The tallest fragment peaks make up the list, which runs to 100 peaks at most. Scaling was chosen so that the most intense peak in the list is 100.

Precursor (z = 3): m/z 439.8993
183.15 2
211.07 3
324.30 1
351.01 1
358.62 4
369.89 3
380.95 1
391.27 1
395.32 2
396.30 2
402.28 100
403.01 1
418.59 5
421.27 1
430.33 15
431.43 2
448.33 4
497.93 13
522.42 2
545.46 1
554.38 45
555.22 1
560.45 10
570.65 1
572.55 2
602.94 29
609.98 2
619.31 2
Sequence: LPLVNKDM(ox)TDR (confidence 0.99)
Elemental formula: C55H96N16O19S | Neutral mass: 1316.676 Da | Order not shown by the fragments: N5-D10
Peak labels:
211.07: b2
369.89: y9+++
402.28: y10+++
448.33: y7++
497.93: y8++
554.38: y9++
572.55: b10++
602.94: y10++

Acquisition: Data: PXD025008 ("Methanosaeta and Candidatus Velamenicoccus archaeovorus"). The sample: run type: fraction series; organism: Methanosaeta and Candidatus Velamenicoccus archaeovorus (enrichment culture); material: cells; medium: methanogenic medium with limonene as carbon source; extract: 10 000 S pellet (10kS cells); fraction: gel slice 04. The digest was prepared with trypsin. These are CID spectra acquired on LTQ Orbitrap Velos. Fragment masses are of low resolution, good to about 0.5 m/z.